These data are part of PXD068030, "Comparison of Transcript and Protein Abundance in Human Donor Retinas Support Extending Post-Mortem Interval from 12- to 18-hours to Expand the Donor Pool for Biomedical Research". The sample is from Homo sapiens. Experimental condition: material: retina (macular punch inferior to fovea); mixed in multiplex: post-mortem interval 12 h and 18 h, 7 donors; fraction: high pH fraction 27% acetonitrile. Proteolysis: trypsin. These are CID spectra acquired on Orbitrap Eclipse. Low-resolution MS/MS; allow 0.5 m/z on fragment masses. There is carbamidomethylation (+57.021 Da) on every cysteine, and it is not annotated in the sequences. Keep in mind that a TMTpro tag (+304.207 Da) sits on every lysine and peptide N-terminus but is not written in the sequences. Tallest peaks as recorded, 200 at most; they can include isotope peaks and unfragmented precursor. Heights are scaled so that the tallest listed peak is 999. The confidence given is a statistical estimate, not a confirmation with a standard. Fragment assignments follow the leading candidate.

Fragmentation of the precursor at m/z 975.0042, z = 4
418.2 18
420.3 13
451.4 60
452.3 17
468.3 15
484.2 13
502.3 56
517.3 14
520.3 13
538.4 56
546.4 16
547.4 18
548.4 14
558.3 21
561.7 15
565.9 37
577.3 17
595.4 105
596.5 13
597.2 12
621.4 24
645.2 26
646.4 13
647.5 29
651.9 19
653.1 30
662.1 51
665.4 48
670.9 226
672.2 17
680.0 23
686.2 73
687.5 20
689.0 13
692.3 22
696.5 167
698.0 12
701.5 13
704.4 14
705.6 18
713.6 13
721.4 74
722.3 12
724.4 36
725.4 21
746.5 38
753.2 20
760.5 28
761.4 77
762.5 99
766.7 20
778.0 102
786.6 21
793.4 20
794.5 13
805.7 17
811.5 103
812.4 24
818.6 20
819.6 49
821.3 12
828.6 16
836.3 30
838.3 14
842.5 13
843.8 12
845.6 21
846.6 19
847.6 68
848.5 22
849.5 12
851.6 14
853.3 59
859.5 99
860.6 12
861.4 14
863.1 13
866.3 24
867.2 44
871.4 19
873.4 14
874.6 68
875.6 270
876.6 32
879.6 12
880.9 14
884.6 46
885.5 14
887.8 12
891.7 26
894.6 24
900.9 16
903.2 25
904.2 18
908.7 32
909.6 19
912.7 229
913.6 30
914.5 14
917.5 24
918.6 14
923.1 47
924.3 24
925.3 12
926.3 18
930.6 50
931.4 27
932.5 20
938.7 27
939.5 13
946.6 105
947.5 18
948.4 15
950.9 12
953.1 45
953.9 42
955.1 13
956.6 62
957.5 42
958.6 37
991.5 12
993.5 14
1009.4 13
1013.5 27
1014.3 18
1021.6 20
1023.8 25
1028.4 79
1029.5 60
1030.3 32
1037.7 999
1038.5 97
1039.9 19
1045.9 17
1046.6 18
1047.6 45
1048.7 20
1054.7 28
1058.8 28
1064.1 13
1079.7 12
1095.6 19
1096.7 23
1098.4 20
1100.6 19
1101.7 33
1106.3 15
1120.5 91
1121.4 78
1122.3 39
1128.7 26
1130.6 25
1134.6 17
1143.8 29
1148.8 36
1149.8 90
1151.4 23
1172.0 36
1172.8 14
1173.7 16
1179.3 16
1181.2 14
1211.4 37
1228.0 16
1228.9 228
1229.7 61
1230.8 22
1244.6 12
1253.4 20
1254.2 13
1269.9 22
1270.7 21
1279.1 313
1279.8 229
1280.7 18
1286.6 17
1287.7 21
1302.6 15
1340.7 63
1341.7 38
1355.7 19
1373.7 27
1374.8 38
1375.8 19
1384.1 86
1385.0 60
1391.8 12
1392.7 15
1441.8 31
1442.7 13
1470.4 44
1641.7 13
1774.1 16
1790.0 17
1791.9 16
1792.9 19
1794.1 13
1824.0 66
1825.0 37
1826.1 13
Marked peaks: y1 +K at 451.4 | y2 +S at 538.4 | y3 +G at 595.4 | y4 +E at 724.4 | y5 +S at 811.5 | y8 +N[Deamidated]GF at 1130.6 | y10 +PL at 1340.7 | y10++ at 670.9 | y15 at 1824.0 | y15++ at 912.7 | y16++ +K at 1128.7 | b5 at 884.6 | b6 +Y at 1047.6 | b9++ +SQE at 696.5 | b10++ +Y at 778.0 | b12++ +SK at 1037.7 | b16++ at 1228.9 | b17++ +T at 1279.1 | b19++ +PL at 1384.1 | b21++ +N[Deamidated]G at 1470.4 | y1 M+1 at 452.3 | y3 M+1 at 596.5 | y4 M+1 at 725.4 | y5 M+1 at 812.4 | b5 M+1 at 885.5 | b6 M+1 at 1048.7 | y10 M+1 at 1341.7 | y15 M+1 at 1825.0
Match: YESSLYSQEYSKPADVTPLN[Deamidated]GFSEGSK
Confidence in the match: 0.95
Chemical formula: C156[13C]21H269N33[15N]6O58; Calculated monoisotopic mass: 3895.9825 Da; Intensity explained: 38%; Backbone bonds with an ion: 15 of 26; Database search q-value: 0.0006; Protein: Microtubule-associated protein 1B (MAP1B, P46821); Taxon: Homo sapiens; Order not shown by the fragments: Y1-L5, S7-E9, P13-V16, P18-L19, N20-G21